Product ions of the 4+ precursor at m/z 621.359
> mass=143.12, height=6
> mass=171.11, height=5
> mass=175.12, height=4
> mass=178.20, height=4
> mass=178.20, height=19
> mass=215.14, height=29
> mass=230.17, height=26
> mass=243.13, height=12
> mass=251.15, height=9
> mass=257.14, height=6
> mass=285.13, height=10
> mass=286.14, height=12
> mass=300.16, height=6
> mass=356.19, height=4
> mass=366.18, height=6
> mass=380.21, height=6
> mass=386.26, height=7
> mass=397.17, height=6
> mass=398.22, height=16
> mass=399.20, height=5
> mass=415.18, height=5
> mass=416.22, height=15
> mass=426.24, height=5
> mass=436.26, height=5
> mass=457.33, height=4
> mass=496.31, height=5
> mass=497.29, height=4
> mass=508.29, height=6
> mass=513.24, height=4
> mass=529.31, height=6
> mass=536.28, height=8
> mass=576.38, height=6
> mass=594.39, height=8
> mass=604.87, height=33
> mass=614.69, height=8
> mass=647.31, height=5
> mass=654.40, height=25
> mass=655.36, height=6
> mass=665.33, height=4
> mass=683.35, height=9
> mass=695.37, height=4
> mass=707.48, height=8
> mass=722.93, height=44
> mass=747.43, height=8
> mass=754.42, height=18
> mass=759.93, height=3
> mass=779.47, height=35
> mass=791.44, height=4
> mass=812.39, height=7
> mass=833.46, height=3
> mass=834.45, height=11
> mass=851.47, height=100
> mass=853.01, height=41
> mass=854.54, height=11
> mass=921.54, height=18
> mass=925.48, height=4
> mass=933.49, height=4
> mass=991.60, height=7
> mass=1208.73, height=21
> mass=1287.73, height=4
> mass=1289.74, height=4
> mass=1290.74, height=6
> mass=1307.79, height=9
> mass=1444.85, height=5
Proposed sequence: IEGLDIHFIHVK[TMT6plex]PPQLPSGR
Conf.: near certain
Not ruled out: none in contention
Mods: a TMT 6/10/11-plex tag on K12; Theoretical neutral mass: 2481.4059 Da; Intensity explained: 80%; Bond coverage: 13 of 19; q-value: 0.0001; Protein: Epoxide hydrolase 1 (Ephx1, Q9D379); Residues: 120-139; Stretches of unproven order: I1-E2, L4-I6, P14-Q15, P17-G19
Fragment ions:
143.12	int(GL-CO)
171.11	int(GL)
175.12	y1
215.14	a2
230.17	intact tag
243.13	b2
251.15	int(IH)
257.14	int(HF-CO)
285.13	int(HF)
286.14	int(GLD)
300.16	b3
366.18	int(DIH)
398.22	y4-H2O
399.20	y4-NH3
415.18	int(EGLD)
416.22	y4
426.24	y8^2+
436.26	int(PPQL)
457.33	int(VK[TMT6plex])
497.29	int(FIHV)
513.24	int(DIHF)
529.31	y5
594.39	int(HVK[TMT6plex])
604.87	y9^2+
614.69	y14^3+
654.40	y10^2+
707.48	int(IHVK[TMT6plex])
722.93	y11^2+
747.43	y18^3+
754.42	y7
779.47	y12^2+
833.46	y8-H2O
834.45	y8-NH3
851.47	y8
853.01	y13^2+
921.54	y14^2+
925.48	b8
1208.73	y9
1307.79	y10
1444.85	y11

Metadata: Sample from Mus musculus. Cleaved with trypsin. Measured on Orbitrap Fusion Lumos (HCD).